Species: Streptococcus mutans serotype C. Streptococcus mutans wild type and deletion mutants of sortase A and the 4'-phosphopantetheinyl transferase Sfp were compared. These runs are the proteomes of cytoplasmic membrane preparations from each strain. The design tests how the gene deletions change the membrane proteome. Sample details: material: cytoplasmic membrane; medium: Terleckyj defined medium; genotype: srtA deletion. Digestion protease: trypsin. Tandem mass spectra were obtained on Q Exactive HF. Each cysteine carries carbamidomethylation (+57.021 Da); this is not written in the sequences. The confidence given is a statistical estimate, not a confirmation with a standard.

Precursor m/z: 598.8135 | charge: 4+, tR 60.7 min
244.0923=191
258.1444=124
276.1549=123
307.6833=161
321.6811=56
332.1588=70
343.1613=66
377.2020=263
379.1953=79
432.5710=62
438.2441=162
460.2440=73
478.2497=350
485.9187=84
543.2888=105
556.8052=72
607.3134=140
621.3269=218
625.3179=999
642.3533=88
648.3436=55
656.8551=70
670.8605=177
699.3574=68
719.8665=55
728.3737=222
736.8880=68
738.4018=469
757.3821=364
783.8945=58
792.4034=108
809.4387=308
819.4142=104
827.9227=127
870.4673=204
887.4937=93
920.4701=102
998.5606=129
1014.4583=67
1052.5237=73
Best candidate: LKDIGDIVEQ(deam)EAKNIYGQTEK
Reliability: 0.20
Also possible: LKDIGDIVEQEAKN(deam)IYGQTEK, probability 0.05
The peaks do not settle the modification site.
Peaks accounted for, taking the likeliest candidate:
258.1444	y(2)-18
276.1549	y(2)
321.6811	b(6)^2
377.2020	y(3)
556.8052	b(10)^2
621.3269	b(11)^2
625.3179	b(6)-17
642.3533	b(6)
656.8551	b(12)^2
738.4018	b(7)-17
819.4142	y(14)^2